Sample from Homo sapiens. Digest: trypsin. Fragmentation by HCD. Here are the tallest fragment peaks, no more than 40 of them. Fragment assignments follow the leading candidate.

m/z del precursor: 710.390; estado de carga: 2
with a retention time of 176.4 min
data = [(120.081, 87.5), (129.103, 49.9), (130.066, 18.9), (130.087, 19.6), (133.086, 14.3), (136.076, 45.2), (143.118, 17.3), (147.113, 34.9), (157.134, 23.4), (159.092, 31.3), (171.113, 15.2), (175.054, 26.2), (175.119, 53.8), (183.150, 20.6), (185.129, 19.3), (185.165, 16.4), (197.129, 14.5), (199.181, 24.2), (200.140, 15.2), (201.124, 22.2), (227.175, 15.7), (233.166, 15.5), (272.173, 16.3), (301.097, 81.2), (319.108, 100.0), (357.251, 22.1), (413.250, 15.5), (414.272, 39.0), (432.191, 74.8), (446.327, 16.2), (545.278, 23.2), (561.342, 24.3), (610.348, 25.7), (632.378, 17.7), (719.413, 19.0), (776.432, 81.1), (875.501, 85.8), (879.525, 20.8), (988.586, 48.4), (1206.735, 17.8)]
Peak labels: 147.113 y1, 357.251 y3, 414.272 y4, 561.342 y5, 632.378 y6, 719.413 y7, 776.432 y8, 875.501 y9, 988.586 y10, 175.054 b1, 319.108 b3, 432.191 b4, 545.278 b5, 129.103 y1-18, 130.087 y1-17, 301.097 b3-18, 143.118 internal GL-28, 171.113 internal GL, 199.181 internal LI-28, 227.175 internal LI, 120.081 Imm-F
Sequence: (+43.01)-MSGLIVGSAFGPIK 90%
Chemical formula: C64H106N16O18S; Backbone bonds with an ion: 11 of 13; Source protein: General transcription factor 3C polypeptide 4 (GTF3C4, Q9UKN8); Protein positions: 328-341; Protein's organism: Homo sapiens